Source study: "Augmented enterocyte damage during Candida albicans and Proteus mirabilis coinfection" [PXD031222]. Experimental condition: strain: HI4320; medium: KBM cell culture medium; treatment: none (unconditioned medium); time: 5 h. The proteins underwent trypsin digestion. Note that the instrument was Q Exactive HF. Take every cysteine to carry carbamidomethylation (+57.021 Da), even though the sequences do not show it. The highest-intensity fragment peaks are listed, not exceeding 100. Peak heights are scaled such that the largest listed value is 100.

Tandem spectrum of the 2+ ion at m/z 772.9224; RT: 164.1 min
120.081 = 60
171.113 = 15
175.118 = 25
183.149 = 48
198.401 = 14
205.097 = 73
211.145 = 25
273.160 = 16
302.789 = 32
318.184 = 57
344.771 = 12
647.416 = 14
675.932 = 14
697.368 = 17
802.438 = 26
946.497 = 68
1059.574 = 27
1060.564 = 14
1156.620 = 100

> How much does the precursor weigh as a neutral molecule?
Mass (neutral) 1543.830 Da, computed as (m/z − 1.00728) × 2.

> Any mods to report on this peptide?
Nope.

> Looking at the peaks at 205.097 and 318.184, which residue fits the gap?
The spacing comes out at 113.087. That corresponds to leucine or isoleucine (L/I), residue mass 113.084.

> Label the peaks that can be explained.
175.118 [y(1)+ +R] | 802.438 [y(6)+] | 946.497 [y(8)+ +GS] | 1059.574 [y(9)+ +L] | 1156.620 [y(10)+ +P] | 205.097 [b(2)+ +FG] | 318.184 [b(3)+ +L] | 171.113 [int GL] | 183.149 [int PL-CO] | 211.145 [int PL] | 120.081 [F immonium]

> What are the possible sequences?
FGLAPLGSGWVVWR
Estimated probability: 0.99
Runners-up: none

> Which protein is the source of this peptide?
Glutamate decarboxylase (gadB, B4EWN7, Proteus mirabilis), residues 272 to 285.